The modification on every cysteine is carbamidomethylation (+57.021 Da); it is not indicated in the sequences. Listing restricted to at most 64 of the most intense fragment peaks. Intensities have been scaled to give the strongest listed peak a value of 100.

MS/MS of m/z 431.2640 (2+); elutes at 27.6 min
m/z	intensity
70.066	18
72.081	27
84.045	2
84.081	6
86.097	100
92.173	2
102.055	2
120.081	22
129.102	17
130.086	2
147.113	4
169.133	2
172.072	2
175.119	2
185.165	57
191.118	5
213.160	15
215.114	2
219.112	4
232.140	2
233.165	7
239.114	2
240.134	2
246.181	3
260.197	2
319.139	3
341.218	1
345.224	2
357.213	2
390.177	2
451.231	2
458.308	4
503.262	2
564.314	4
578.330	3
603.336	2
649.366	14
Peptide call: LVAFGNLK
Confidence: secure, 99%
Competing matches: none
Molecular formula: C41H68N10O10; Explained intensity: 82%; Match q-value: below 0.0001; Observed mass: 860.513 Da; Residues the ladder does not order: L1-V2, F4-N6
Fragment matches: [(147.113, "y1"), (260.197, "y2"), (578.330, "y5"), (649.366, "y6"), (213.160, "b2"), (129.102, "y1-H2O"), (130.086, "y1-NH3"), (357.213, "y3-NH3"), (185.165, "a2"), (172.072, "int(GN)"), (191.118, "int(AF-CO)"), (219.112, "int(AF)"), (319.139, "int(FGN)"), (390.177, "int(AFGN)"), (72.081, "immonium V"), (84.081, "immonium K-NH3"), (86.097, "immonium L/I"), (120.081, "immonium F")]

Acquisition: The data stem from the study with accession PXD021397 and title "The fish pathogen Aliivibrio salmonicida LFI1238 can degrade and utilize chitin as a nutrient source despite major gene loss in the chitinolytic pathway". Material from Aliivibrio salmonicida LFI1238 was analysed. Conditions of this sample: strain: LFI1238; medium: minimal medium with 1% beta-chitin as sole carbon source; time: mid-exponential phase. The digesting enzyme was trypsin. Instrument: Q Exactive; fragmentation: HCD.